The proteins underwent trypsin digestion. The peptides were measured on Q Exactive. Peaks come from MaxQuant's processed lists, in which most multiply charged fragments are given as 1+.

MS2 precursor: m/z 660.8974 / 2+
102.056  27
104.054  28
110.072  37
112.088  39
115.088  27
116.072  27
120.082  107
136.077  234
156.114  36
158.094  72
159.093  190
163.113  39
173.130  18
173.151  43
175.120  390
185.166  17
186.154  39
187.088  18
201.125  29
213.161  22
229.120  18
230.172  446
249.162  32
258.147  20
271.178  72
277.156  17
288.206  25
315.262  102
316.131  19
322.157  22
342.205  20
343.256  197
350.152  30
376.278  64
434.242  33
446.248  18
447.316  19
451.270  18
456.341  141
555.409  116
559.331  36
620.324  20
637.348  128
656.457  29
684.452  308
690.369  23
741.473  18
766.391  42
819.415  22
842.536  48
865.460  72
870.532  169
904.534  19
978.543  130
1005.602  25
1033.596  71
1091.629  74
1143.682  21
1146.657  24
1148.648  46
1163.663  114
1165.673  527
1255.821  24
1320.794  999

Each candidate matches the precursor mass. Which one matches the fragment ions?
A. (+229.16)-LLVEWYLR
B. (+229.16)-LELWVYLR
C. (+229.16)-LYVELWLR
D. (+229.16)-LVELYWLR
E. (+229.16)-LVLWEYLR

A.

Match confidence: 99%
Peaks accounted for: {"immonium E": 102.056, "immonium R-NH3": 112.088, "immonium Y": 136.077, "y1-NH3": 158.094, "immonium W": 159.093, "y1": 175.120, "int(LV-CO)": 185.166, "int(VE-CO)": 201.125, "int(LV)": 213.161, "int(VE)": 229.120, "cleaved tag": 230.172, "int(YL-CO)": 249.162, "y2-NH3": 271.178, "int(YL)": 277.156, "y2": 288.206, "a1": 315.262, "int(EW)": 316.131, "int(WY-CO)": 322.157, "int(LVE)": 342.205, "b1": 343.256, "int(WY)": 350.152, "y3-NH3": 434.242, "y3": 451.270, "b2": 456.341, "b3": 555.409, "y4-NH3": 620.324, "y4": 637.348, "a4": 656.457, "b4": 684.452, "y5": 766.391, "a5": 842.536, "y6": 865.460, "b5": 870.532, "y7": 978.543, "a6": 1005.602, "b6": 1033.596, "parent": 1320.794}